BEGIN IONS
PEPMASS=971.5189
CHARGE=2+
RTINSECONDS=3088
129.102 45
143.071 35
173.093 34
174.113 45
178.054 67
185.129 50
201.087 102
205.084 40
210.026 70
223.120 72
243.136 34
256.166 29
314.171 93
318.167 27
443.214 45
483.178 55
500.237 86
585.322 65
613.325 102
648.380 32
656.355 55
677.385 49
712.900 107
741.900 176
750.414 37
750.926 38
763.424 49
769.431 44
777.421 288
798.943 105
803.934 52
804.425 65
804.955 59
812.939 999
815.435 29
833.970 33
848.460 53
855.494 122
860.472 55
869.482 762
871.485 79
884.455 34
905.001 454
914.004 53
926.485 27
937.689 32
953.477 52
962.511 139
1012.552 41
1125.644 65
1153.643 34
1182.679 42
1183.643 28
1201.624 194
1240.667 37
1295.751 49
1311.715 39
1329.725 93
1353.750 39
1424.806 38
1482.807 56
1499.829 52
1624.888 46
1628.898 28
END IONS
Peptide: AEIEGLKGQRASLEAAIAD
Certainty: 99%
Formula: C82H140N24O30 | Error: +3.4 ppm | Intensity explained: 77% | Cleavages seen: 15 of 18 | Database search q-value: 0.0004 | Protein's organism: Homo sapiens
Peak identities: a2 173.09, internal AI 185.13, b2 201.09, y2 205.08, internal EI 243.14, internal AAI 256.17, b3 314.17, y3 318.17, b4 443.21, b5 500.24, b6 613.33, y13-H2O^2 656.36, b13^2 677.39, y14-H2O^2 712.90, b14^2 741.90, y15^2 750.41, b15^2 777.42, b16-H2O^2 803.93, b16-NH3^2 804.43, b16^2 812.94, b17-H2O^2 860.47, b17^2 869.48, y17^2 871.49, b18^2 905.00, b9 926.49, prec-H2O^2 962.51, a11 1125.64, b11 1153.64, y12 1201.62, b12 1240.67, y13-H2O 1311.72, y13 1329.73, b13 1353.75, y14-H2O 1424.81, b14 1482.81, y15 1499.83, b16 1624.89

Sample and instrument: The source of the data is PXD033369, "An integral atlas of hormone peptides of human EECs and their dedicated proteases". Sampled organism(s): Homo sapiens. Enzyme: none (no digestion step). These spectra were measured on Orbitrap Exploris 480.